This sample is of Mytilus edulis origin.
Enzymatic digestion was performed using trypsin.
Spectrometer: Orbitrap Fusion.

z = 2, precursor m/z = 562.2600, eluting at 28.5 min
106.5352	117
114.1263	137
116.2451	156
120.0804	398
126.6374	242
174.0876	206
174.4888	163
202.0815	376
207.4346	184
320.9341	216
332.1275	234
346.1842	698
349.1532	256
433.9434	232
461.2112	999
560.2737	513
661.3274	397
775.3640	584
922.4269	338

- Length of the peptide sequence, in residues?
  11 residues long.

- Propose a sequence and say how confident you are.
  NSFNTVN[Deamidated]GGGR 99%

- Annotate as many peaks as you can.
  {"y5": 461.2112, "y4": 346.1842, "y8": 775.3640, "y6": 560.2737, "immonium F": 120.0804, "y7": 661.3274, "b2": 202.0815, "y9": 922.4269, "b3": 349.1532, "b3-NH3": 332.1275, "a2": 174.0876}

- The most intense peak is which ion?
  m/z 461.2112 is due to y5, that is, the last 5 residues (NGGGR), charge 1+.

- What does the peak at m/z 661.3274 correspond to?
  m/z: 661.3274 | Ion: y7 | Description: the last 7 residues (TVNGGGR), charge 1+